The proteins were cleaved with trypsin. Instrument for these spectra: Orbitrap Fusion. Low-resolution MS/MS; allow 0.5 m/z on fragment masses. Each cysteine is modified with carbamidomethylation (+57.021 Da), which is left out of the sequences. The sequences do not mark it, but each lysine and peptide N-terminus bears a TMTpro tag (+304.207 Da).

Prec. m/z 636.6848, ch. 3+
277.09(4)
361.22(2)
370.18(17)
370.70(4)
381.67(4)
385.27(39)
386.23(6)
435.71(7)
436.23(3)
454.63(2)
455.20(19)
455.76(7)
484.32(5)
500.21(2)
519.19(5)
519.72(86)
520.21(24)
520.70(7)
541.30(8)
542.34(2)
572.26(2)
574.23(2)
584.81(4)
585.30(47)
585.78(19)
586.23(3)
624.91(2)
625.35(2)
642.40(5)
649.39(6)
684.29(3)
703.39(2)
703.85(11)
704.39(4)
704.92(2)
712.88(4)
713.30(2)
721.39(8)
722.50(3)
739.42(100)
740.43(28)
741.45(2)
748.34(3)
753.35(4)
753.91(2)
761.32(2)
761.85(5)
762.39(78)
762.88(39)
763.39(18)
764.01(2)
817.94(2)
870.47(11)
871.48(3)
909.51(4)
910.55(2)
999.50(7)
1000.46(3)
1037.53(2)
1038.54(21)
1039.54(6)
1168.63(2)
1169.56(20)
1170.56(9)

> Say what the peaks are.
385.27 y3+ +PLR; 484.32 y4+ +V; 541.30 y5+ +G; 642.40 y6+ +T; 739.42 y7+ +P; 370.18 y7++; 870.47 y8+ +M; 435.71 y8++; 999.50 y9+ +E; 500.21 y9++; 649.39 b3+ +ALC; 909.51 b5+ +LF; 455.20 b5++; 1038.54 b6+ +E; 519.72 b6++; 1169.56 b7+ +M; 585.30 b7++; 684.29 b9++ +PT; 712.88 b10++ +G; 762.88 b11++ +V; 721.39 y7-H2O+; 624.91 b8-H2O++; 703.85 b10-H2O++; 753.35 b11-H2O++; 386.23 y3+ isotope; 542.34 y5+ isotope; 722.50 y7-H2O+ isotope; 740.43 y7+ isotope; 871.48 y8+ isotope; 910.55 b5+ isotope; 1000.46 y9+ isotope; 1039.54 b6+ isotope; 1170.56 b7+ isotope

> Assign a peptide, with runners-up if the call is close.
ALCLFEMPTGVPLR
Posterior probability: 99%